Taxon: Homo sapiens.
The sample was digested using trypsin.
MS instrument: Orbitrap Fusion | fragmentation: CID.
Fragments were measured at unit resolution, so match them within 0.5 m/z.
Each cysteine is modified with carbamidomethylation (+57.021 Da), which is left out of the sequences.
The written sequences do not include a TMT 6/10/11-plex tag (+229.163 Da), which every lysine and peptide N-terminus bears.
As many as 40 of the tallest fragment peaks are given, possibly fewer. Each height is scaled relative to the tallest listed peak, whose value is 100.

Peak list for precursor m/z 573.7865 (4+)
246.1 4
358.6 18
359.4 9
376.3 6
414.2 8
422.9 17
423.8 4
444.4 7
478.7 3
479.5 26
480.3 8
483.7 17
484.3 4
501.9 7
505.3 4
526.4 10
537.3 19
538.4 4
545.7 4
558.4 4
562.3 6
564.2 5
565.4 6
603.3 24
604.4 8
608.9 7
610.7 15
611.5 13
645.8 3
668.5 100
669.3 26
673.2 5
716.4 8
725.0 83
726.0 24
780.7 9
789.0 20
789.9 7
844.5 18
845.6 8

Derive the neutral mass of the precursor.
2291.117 Da [(m/z − 1.00728) × 4].

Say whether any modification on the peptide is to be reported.
No modifications to list.

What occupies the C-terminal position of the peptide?
R, that is, arginine.

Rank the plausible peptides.
AMGNLQIDFADPSRADDAR, 99%

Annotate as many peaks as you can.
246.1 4 y2
358.6 18 y10 3+ or b5 2+
359.4 9 unassigned
376.3 6 unassigned
414.2 8 b2-H2O
422.9 17 b6 2+
423.8 4 unassigned
444.4 7 y8 2+
478.7 3 unassigned
479.5 26 b7 2+
480.3 8 unassigned
483.7 17 y13 3+
484.3 4 unassigned
501.9 7 y9 2+
505.3 4 unassigned
526.4 10 y14 3+
537.3 19 y10 2+
538.4 4 unassigned
545.7 4 unassigned
558.4 4 unassigned
562.3 6 unassigned
564.2 5 unassigned
565.4 6 unassigned
603.3 24 b4
604.4 8 b4 isotope
608.9 7 unassigned
610.7 15 y11 2+ or b9 2+
611.5 13 unassigned
645.8 3 b10 2+
668.5 100 y12 2+
669.3 26 unassigned
673.2 5 unassigned
716.4 8 b5
725.0 83 y13 2+
726.0 24 unassigned
780.7 9 unassigned
789.0 20 y14 2+
789.9 7 unassigned
844.5 18 b6
845.6 8 unassigned

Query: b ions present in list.
b4, b5, b6, b7 and b10.

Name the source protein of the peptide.
Guanine nucleotide-binding protein G(i) subunit alpha-2 (GNAI2, P04899), residues 87 to 105.

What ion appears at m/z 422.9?
Identity of m/z 422.9: b6 2+ - the first 6 residues (AMGNLQ), charge 2+.